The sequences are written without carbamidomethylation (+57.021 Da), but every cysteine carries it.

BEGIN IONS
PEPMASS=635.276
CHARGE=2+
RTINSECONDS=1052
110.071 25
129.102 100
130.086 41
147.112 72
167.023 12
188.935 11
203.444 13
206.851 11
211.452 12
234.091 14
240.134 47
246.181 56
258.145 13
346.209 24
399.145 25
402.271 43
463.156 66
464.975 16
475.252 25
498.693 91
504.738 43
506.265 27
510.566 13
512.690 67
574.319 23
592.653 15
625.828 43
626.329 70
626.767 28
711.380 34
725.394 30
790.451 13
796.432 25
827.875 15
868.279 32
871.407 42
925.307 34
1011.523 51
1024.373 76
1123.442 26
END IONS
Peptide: CTHCHGDGVVK
Conf.: confident
PTMs: only the fixed ones
Formula: C50H80N18O17S2
Calculated mass: 1268.5390 Da
Intensity explained: 59%
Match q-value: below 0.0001
Protein's organism: Prevotella intermedia
Observed mass: 1268.537 Da
Identified fragments: {"110.071": "imm H", "129.102": "y1-H2O", "130.086": "y1-NH3", "147.112": "y1", "234.091": "a2", "246.181": "y2", "399.145": "b3", "402.271": "y4", "463.156": "b8^2", "504.738": "y9^2", "512.690": "b9^2", "574.319": "y6", "626.767": "precursor-NH3^2", "711.380": "y7", "868.279": "b7", "871.407": "y8", "925.307": "b8", "1024.373": "b9", "1123.442": "b10"}
Probable co-eluting peptide: EKSQAHIEAGAK [z=2] - b2 258.145, y4 346.209, y5 475.252, y7 725.394, y8 796.432, y10 1011.523

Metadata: Origin (species): Prevotella intermedia ATCC 25611 = DSM 20706. Sample details: strain: ATCC 25611; medium: brain-heart infusion and tryptic soy broth with hemin, vitamin K and cysteine; time: 24 h growth. The digesting enzyme was trypsin. Acquisition was done on Orbitrap Fusion Lumos.